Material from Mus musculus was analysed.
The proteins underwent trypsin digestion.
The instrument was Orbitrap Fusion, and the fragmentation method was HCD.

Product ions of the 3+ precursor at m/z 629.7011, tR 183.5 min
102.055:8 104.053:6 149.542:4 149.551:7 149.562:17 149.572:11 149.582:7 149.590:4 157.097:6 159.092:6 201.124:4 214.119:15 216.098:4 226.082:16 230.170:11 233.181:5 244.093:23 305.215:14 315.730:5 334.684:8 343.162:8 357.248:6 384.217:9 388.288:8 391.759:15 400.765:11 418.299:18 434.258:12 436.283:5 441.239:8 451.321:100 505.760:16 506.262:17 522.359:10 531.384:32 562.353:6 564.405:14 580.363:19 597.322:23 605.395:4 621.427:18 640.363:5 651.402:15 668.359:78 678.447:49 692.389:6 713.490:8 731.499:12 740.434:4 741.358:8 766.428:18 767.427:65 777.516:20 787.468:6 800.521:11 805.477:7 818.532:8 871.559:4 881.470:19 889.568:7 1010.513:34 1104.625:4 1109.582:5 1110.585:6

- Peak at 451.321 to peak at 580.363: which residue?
  The interval measures 129.042 and matches glutamate (E), residue mass 129.043.

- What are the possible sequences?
  [TMTpro]-LIVTSATMDAEK[TMTpro]
Estimated probability: 90%
Close rivals: none

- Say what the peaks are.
  102.055 is immonium E; 104.053 is immonium M; 305.215 is tag ion; 418.299 is b1; 451.321 is y1; 531.384 is b2; 562.353 is y2-H2O; 580.363 is y2; 651.402 is y3; 713.490 is b4-H2O; 731.499 is b4; 766.428 is y4; 800.521 is b5-H2O; 818.532 is b5; 871.559 is b6-H2O; 889.568 is b6
Apparently also in the isolation window: [TMTpro]-EYAVNEVVGGIK[TMTpro], 3+, precursor 629.37. Ions: 564.405 is y2; 597.322 is b2; 621.427 is y3; 668.359 is b3; 678.447 is y4; 767.427 is b4; 777.516 is y5; 881.470 is b5; 1010.513 is b6; 1109.582 is b7